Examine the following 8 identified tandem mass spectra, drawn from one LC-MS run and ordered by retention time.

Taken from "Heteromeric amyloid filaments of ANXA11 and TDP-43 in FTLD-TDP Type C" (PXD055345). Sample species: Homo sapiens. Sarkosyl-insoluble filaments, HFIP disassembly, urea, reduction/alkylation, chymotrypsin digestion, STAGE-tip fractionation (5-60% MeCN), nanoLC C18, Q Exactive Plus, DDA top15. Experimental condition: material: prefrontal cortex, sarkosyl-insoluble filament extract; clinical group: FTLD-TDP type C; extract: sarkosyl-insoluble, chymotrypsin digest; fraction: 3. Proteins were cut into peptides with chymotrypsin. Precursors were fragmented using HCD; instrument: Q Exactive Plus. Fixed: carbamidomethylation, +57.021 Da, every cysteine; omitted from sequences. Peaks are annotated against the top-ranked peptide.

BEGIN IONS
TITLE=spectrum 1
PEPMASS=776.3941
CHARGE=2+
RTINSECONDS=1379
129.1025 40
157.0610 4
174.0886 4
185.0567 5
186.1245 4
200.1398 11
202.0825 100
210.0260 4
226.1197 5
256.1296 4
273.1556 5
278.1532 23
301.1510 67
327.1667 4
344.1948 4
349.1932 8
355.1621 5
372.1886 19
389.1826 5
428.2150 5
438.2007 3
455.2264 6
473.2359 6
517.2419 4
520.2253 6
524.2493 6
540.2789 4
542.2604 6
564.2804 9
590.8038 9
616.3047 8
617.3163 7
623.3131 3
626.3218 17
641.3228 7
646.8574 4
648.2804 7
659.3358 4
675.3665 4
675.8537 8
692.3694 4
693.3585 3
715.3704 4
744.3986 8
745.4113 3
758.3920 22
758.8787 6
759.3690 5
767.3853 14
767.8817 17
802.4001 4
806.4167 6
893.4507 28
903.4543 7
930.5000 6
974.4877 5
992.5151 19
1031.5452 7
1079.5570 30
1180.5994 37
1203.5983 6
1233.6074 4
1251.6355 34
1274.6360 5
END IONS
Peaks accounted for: {"278.1532": "y2 +KM", "349.1932": "y3 +A", "564.2804": "y5 +SQ", "692.3694": "y6 +K", "806.4167": "y7 +N", "893.4507": "y8 +S", "992.5151": "y9 +V", "1079.5570": "y10 +S", "540.2789": "y10++", "1180.5994": "y11 +T", "590.8038": "y11++", "1251.6355": "y12 +A", "626.3218": "y12++", "675.8537": "y13++ +V", "202.0825": "b2 +SN", "301.1510": "b3 +V", "372.1886": "b4 +A", "473.2359": "b5 +T", "659.3358": "b7 +SV", "1203.5983": "b12", "1274.6360": "b13 +A", "617.3163": "y12-H2O++", "185.0567": "b2-NH3", "355.1621": "b4-NH3", "455.2264": "b5-H2O", "542.2604": "b6-H2O", "641.3228": "b7-H2O", "693.3585": "b14-NH3++", "174.0886": "a2", "273.1556": "a3", "344.1948": "a4", "767.3853": "p-H2O++", "767.8817": "p-NH3++", "200.1398": "internal AK"}
Likeliest peptide: SNVATSVSNKSQAKM
Posterior probability: 0.99
Chemical formula: C62H110N20O24S | Monoisotopic mass: 1550.7723 Da | Source protein: Vesicular inhibitory amino acid transporter (SLC32A1, Q9H598) | Measured neutral mass: 1550.774 Da | Stretches of unproven order: S1-N2, S11-Q12, K14-M15

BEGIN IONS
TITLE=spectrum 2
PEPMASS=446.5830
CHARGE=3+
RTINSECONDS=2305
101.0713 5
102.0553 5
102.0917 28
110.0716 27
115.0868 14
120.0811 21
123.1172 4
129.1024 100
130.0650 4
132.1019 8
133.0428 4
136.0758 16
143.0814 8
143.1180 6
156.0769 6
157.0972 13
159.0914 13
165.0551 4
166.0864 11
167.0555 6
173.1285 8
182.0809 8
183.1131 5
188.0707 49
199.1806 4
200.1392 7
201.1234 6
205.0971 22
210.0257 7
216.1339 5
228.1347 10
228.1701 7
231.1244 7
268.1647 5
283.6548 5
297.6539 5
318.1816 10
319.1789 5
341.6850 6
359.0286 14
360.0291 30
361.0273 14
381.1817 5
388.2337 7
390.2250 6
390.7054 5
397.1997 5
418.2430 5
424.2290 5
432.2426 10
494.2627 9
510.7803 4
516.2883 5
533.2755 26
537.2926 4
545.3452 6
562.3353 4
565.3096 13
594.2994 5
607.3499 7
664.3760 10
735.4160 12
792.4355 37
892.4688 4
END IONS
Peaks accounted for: {"205.0971": "y1 +W", "318.1816": "y2 +I", "545.3452": "y4 +VK", "143.0814": "b2 +AA", "594.2994": "b6", "297.6539": "b6++", "397.1997": "b8++ +AQ", "892.4688": "b9 +V", "510.7803": "b10++ +K", "390.2250": "b4-H2O", "115.0868": "a2", "101.0713": "imm Q", "102.0553": "imm E", "110.0716": "imm H", "159.0914": "imm W"}
Likeliest peptide: AAKHGEAQVKIW
Posterior probability: 0.95
Chemical formula: C61H96N18O16 | Monoisotopic mass: 1336.7252 Da | Measured neutral mass: 1336.727 Da | Stretches of unproven order: K3-E6, A7-Q8

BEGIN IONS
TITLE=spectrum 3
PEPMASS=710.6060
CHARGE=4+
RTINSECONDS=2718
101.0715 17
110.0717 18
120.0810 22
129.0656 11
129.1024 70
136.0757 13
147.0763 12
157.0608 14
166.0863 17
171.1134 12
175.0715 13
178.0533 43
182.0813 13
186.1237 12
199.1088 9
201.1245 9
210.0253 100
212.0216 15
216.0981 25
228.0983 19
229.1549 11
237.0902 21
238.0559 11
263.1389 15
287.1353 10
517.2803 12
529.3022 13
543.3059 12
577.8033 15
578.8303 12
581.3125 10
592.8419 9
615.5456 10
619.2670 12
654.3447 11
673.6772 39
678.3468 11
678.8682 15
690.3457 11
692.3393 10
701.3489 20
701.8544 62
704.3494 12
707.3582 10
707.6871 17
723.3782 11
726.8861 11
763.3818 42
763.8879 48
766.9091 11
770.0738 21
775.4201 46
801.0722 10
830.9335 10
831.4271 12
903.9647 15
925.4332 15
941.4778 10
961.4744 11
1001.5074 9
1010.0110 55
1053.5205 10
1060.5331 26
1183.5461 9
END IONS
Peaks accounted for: {"182.0813": "y1 +Y", "723.3782": "y6", "925.4332": "y8 +SD", "1053.5205": "y9 +K", "726.8861": "y13++", "775.4201": "y14++ +P", "517.2803": "y14+++", "903.9647": "y16++ +EQ", "961.4744": "y17++ +D", "1010.0110": "y18++ +P", "673.6772": "y18+++", "1060.5331": "y19++ +T", "707.3582": "y19+++", "175.0715": "b2 +SS", "619.2670": "b7", "766.9091": "y14-NH3++", "830.9335": "y15-NH3++", "1001.5074": "y18-NH3++", "157.0608": "b2-H2O", "228.0983": "b3-H2O", "147.0763": "a2", "287.1353": "internal SQA", "101.0715": "imm Q", "136.0757": "imm Y", "707.6871": "y19+++ 13C"}
Likeliest peptide: SSASSQAVTPDEQPTLGKKSDISRNAY selected as M+2
Posterior probability: 0.90
Chemical formula: C118H193N35O46 | Monoisotopic mass: 2836.3839 Da | Source protein: Ermin (ERMN, Q8TAM6) | Measured neutral mass: 2838.395 Da (M+2 peak) | Stretches of unproven order: A3-A7, E12-Q13, T15-K18, S20-D21, I22-A26

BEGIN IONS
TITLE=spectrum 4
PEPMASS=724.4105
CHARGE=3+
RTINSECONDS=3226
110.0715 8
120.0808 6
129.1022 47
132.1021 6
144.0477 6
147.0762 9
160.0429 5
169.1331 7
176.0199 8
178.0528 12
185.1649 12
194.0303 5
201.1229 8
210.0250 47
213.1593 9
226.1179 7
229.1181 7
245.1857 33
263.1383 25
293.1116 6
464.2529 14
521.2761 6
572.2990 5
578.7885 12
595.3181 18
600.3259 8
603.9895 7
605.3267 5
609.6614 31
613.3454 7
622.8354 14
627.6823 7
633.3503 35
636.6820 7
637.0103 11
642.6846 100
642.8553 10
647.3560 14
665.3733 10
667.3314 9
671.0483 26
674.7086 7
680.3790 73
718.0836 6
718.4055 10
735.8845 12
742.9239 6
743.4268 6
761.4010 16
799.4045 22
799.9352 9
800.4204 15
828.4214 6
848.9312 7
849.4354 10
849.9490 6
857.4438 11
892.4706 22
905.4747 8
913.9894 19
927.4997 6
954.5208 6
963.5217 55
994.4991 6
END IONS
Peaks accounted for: {"132.1021": "y1 +L", "245.1857": "y2 +I", "613.3454": "b5", "799.4045": "b7 +AD", "927.4997": "b8 +K", "464.2529": "b8++", "521.2761": "b9++ +N", "578.7885": "b10++ +D", "735.8845": "b13++ +KSV", "799.9352": "b14++ +K", "857.4438": "b15++ +D", "913.9894": "b16++ +L", "963.5217": "b17++ +V", "848.9312": "b15-NH3++", "905.4747": "b16-NH3++", "954.5208": "b17-H2O++", "718.4055": "p-NH3+++", "849.4354": "b15-NH3++ 13C"}
Likeliest peptide: RQKAEADKNDKSVKDLVIL selected as M+1
Posterior probability: 0.99
Chemical formula: C93H164N28O31 | Monoisotopic mass: 2169.2117 Da | Source protein: Heat shock protein HSP 90-alpha (HSP90AA1, P07900) | Measured neutral mass: 2170.210 Da (M+1 peak) | Stretches of unproven order: R1-E5, A6-D7, K11-V13

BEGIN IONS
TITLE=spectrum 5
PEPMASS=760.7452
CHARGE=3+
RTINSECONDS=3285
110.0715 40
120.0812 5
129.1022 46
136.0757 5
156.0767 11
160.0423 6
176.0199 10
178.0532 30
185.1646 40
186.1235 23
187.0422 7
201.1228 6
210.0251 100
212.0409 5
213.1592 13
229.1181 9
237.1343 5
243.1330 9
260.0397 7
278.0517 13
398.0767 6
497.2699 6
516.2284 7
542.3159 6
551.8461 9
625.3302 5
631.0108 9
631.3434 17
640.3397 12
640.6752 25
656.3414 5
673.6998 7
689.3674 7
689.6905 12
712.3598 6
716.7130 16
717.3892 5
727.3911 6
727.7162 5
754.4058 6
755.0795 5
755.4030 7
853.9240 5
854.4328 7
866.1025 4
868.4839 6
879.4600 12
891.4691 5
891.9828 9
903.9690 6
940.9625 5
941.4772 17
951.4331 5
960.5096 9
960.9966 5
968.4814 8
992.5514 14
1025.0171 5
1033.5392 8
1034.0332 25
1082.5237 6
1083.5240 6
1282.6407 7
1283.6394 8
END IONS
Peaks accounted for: {"497.2699": "y4", "625.3302": "y6 +GA", "712.3598": "y7 +S", "968.4814": "y9 +QQ", "1082.5237": "y10 +N", "1282.6407": "y12 +SI", "940.9625": "y18++", "1033.5392": "y20++ +GK", "213.1592": "b2 +VI", "755.4030": "b8", "868.4839": "b9 +I", "542.3159": "b11++ +KS", "891.4691": "b18++", "243.1330": "y2-H2O", "903.9690": "y17-NH3++", "1025.0171": "y20-NH3++", "185.1646": "a2", "754.4058": "p-NH3+++", "110.0715": "imm H", "1034.0332": "y20++ 13C", "1083.5240": "y10 13C", "1283.6394": "y12 13C"}
Likeliest peptide: VIGKGGENIKSINQQSGAHVEL selected as M+2
Posterior probability: 0.99
Chemical formula: C97H164N30O33 | Monoisotopic mass: 2277.2077 Da | Source protein: Far upstream element-binding protein 3 (FUBP3, Q96I24) | Measured neutral mass: 2279.214 Da (M+2 peak) | Stretches of unproven order: V1-I2, G3-K4, G5-N8, G17-A18, H19-L22

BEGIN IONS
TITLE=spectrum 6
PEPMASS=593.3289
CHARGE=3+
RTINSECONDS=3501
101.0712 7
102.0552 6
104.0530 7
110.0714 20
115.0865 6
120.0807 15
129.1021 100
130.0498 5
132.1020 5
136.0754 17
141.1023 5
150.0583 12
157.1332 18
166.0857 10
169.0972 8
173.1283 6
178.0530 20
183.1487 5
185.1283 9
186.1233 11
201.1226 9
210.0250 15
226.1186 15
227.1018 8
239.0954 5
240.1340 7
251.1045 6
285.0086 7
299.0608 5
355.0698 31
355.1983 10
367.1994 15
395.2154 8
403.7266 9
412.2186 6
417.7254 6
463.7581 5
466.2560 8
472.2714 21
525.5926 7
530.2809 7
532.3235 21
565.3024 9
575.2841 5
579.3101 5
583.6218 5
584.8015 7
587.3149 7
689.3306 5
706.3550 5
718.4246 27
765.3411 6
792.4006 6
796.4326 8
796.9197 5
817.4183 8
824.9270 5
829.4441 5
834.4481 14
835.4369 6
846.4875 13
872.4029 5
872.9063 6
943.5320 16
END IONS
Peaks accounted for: {"166.0857": "y1 +F", "532.3235": "y4 +PRL", "718.4246": "y6 +SV", "846.4875": "y7 +Q", "943.5320": "y8 +P", "472.2714": "y8++", "796.4326": "y13++", "186.1233": "b2 +KG", "834.4481": "b7", "417.7254": "b7++", "466.2560": "b8++ +P", "530.2809": "b9++ +Q", "829.4441": "y7-NH3", "463.7581": "y8-NH3++", "169.0972": "b2-NH3", "817.4183": "b7-NH3", "587.3149": "p-NH3+++", "412.2186": "internal PQSV", "101.0712": "imm Q", "120.0807": "imm F", "136.0754": "imm Y"}
Likeliest peptide: KGKKDNYPQSVPRLF selected as M+1
Posterior probability: 0.90
Chemical formula: C81H129N23O22 | Monoisotopic mass: 1775.9683 Da | Source protein: Unconventional myosin-Ic (MYO1C, O00159) | Measured neutral mass: 1776.965 Da (M+1 peak) | Stretches of unproven order: K1-G2, K3-Y7, S10-V11, P12-L14

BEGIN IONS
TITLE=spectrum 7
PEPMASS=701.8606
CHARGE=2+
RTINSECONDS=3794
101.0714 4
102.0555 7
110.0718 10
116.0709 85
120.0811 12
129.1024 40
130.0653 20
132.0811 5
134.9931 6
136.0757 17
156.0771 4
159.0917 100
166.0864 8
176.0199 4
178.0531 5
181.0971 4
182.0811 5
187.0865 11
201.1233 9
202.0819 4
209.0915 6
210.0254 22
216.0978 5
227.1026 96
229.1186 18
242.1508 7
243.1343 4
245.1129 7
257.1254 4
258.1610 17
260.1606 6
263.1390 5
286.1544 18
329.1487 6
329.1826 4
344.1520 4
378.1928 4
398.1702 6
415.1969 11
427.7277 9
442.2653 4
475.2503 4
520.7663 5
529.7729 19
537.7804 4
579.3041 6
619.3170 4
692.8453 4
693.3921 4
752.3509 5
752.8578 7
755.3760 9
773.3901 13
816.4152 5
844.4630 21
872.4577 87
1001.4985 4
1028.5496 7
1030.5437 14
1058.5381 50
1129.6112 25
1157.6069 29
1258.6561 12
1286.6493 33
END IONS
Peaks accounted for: {"116.0709": "y1 +P", "245.1129": "y2 +E", "773.3901": "b8", "872.4577": "b9 +V", "1058.5381": "b10 +W", "529.7729": "b10++", "1157.6069": "b11 +V", "579.3041": "b11++", "1286.6493": "b12 +E", "227.1026": "y2-H2O", "755.3760": "b8-H2O", "378.1928": "b8-H2O++", "427.7277": "b9-H2O++", "520.7663": "b10-H2O++", "101.0714": "a2", "844.4630": "a9", "1030.5437": "a10", "1129.6112": "a11", "1258.6561": "a12", "692.8453": "p-NH3++", "201.1233": "internal VT", "202.0819": "internal NS", "216.0978": "internal TN", "229.1186": "internal VE", "258.1610": "internal VW-CO", "286.1544": "internal VW", "415.1969": "internal WVE", "102.0555": "imm E", "159.0917": "imm W"}
Likeliest peptide: GARVTNSSVWVEP selected as M+1
Posterior probability: 0.90
Chemical formula: C61H96N18O20 | Monoisotopic mass: 1400.7048 Da | Source protein: F-box only protein 2 (FBXO2, Q9UK22) | Measured neutral mass: 1401.707 Da (M+1 peak) | Stretches of unproven order: G1-S8

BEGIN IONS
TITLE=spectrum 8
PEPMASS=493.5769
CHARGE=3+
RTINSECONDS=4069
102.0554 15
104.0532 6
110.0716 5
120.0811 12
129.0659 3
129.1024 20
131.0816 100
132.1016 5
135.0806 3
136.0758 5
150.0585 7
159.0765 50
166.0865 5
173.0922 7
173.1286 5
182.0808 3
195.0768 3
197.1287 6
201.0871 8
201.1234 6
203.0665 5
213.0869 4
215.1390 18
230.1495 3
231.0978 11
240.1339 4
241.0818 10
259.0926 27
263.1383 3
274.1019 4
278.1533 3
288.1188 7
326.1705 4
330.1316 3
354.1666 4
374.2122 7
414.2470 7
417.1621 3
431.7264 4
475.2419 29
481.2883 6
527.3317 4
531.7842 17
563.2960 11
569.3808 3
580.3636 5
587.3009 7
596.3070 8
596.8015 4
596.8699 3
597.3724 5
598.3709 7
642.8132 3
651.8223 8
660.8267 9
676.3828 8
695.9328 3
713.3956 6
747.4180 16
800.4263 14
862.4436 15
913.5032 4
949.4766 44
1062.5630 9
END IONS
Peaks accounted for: {"150.0585": "y1 +M", "278.1533": "y2 +K", "563.2960": "y4 +RE", "676.3828": "y5 +I", "747.4180": "y6 +A", "374.2122": "y6++", "862.4436": "y7 +D", "431.7264": "y7++", "949.4766": "y8 +S", "475.2419": "y8++", "1062.5630": "y9 +I", "531.7842": "y9++", "596.3070": "y10++ +E", "660.8267": "y11++ +E", "159.0765": "b2 +SA", "288.1188": "b3 +E", "417.1621": "b4 +E", "587.3009": "y10-H2O++", "651.8223": "y11-H2O++", "131.0816": "a2", "173.0922": "internal AE-CO", "173.1286": "internal IS-CO", "201.0871": "internal AE", "201.1234": "internal IS", "203.0665": "internal SD", "231.0978": "internal EE-CO", "241.0818": "internal EE-H2O", "259.0926": "internal EE", "274.1019": "internal SDA", "330.1316": "internal AEE", "414.2470": "internal REK", "527.3317": "internal IREK", "102.0554": "imm E", "104.0532": "imm M"}
Likeliest peptide: SAEEISDAIREKM
Posterior probability: 0.99
Chemical formula: C60H103N17O24S | Monoisotopic mass: 1477.7083 Da | Source protein: Cytoplasmic dynein 1 heavy chain 1 (DYNC1H1, Q14204) | Measured neutral mass: 1477.709 Da | Stretches of unproven order: S1-A2, R10-E11